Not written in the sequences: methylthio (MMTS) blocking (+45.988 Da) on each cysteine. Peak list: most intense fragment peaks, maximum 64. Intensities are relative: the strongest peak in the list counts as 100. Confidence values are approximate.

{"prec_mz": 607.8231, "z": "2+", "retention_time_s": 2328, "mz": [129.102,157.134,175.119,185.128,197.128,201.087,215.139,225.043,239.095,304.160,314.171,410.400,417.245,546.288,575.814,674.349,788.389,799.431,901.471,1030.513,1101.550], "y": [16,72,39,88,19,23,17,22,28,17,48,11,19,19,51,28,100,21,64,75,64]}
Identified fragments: 175.12 -> y1 +R, 304.16 -> y2 +E, 417.25 -> y3 +I, 546.29 -> y4 +E, 674.35 -> y5 +Q, 788.39 -> y6 +N, 901.47 -> y7 +L, 1030.51 -> y8 +E, 1101.55 -> y9 +A, 185.13 -> b2 +IA, 314.17 -> b3 +E, 157.13 -> a2, 201.09 -> internal-AE
Hits:
* IAELNQEIER	0.99
Monoisotopic mass: 1213.6303 Da
Precursor mass error: +1.1 ppm
Share of listed intensity explained: 78%
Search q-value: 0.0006
Protein match: Lamin-1 (lmn-1, Q21443)
Location: 345-354
Protein's organism: Caenorhabditis elegans
Stretches of unproven order: none

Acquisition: Species in the dataset: Caenorhabditis elegans and Homo sapiens. Experimental condition: material: whole worms; extract: anti-HA immunoprecipitate; method: Q Exactive HF, HCD. Proteins were cut into peptides with trypsin. Fragmentation by HCD.